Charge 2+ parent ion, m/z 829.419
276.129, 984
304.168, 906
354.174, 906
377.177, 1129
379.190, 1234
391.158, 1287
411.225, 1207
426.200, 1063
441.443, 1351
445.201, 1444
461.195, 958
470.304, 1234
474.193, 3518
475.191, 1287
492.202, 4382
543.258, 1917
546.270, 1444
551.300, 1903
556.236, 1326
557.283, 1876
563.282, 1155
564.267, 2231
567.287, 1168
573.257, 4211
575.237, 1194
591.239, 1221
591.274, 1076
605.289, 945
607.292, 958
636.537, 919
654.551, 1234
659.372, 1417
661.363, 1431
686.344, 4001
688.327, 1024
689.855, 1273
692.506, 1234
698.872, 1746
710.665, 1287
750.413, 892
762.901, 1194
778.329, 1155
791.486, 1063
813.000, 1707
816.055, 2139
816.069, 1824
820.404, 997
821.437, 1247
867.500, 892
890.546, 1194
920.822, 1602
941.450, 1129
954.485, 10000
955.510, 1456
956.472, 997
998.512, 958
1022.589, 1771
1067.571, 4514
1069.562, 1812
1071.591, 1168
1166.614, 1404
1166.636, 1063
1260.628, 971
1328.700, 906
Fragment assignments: 377.177 internal FQT; 391.158 b3; 474.193 b4-H2O; 492.202 b4; 563.282 a5; 573.257 b5-H2O; 591.274 b5; 686.344 b6-H2O; 689.855 y12-NH3^2; 762.901 y13-H2O^2; 954.485 y8; 1067.571 y9; 1166.636 y10
Ranking: {"DFQTVLPSFELFSK": "good"}
Chemical formula: C79H116N16O23 | Calculated mass: 1656.8399 Da | Explained intensity: 37% | Bond coverage: 4 of 13 | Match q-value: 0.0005 | Precursor neutral mass: 1656.823 Da

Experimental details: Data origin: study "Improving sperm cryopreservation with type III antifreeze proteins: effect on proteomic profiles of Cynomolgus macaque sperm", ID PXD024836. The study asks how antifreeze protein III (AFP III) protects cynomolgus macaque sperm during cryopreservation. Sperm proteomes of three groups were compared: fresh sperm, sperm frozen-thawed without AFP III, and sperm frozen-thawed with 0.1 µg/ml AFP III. The sample: organism: Macaca fascicularis; material: sperm. Protease used: trypsin. Run on timsTOF Pro.